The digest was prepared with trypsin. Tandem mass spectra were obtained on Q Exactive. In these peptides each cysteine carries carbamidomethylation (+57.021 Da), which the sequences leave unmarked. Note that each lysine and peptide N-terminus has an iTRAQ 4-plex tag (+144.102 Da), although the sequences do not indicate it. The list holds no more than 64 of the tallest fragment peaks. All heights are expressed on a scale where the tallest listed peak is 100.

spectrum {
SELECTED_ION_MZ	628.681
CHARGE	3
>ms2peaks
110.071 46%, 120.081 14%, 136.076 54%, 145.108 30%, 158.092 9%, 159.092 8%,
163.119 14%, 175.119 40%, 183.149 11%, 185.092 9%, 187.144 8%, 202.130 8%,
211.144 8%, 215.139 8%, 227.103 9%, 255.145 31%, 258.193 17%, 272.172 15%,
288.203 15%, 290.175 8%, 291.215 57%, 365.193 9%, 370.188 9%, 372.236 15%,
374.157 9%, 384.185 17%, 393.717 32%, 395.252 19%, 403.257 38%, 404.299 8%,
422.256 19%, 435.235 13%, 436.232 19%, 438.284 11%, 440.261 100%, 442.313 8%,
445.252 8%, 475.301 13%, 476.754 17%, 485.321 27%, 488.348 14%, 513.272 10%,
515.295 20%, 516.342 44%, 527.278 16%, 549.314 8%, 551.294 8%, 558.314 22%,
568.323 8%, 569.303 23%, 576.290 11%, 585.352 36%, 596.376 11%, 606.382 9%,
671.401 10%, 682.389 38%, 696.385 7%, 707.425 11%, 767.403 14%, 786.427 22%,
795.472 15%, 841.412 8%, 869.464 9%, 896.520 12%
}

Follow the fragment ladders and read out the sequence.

Charge 3+ and m/z 628.681 put the neutral mass of the precursor at 1883.021 Da.

We read the y series from the C-terminus, starting from water plus a proton (19.018):
y1 175.119: +156.101 = R
y2 272.172: +97.053 = P
y4 440.261: +168.089 = a gap that fits A + P (order open)
y5 569.303: +129.042 = E
y6 682.389: +113.086 = L/I
y7 795.472: +113.083 = L/I
y8 896.520: +101.048 = T
From the last y ion to the whole peptide (MH+): 987.51 = residues not identified by this step

b-ion series, N-terminus onward, starting at 1.007 (a proton):
b1 258.193: +257.186 = L/I with the terminal +144.10
b2 395.252: +137.059 = H
b3 558.314: +163.062 = Y
b4 671.401: +113.087 = L/I
b5 786.427: +115.026 = D

The complement of y 896.520 lies 202.09 from b 786.427: a gap that fits A + M, or T + T (order open)

The steps fix LHYLD<202.09>TLLE<168.089>PR, where a mass stands for residues that they leave open. I and L are not distinguished.

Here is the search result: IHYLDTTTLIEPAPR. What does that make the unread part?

The gap of 202.09 is TT, calculated 202.095.
The gap of 168.089 is PA, calculated 168.090.
Its calculated mass is 1883.027 Da, and the precursor gives 1883.021.

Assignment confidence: secure
Peak labels: y1 175.12 | y2 272.17 | y4 440.26 | y5 569.30 | y6 682.39 | y7 795.47 | y8 896.52 | b1 258.19 | b2 395.25 | b3 558.31 | b4 671.40 | b5 786.43 | b5++ 393.72 | y1-NH3 158.09 | y2-NH3 255.15 | y5-H2O 551.29 | b6-H2O 869.46 | b6-H2O++ 435.24 | internal TL-CO 187.14 | internal TL 215.14 | internal EP 227.10 | H immonium 110.07 | Y immonium 136.08 | whole tag 145.11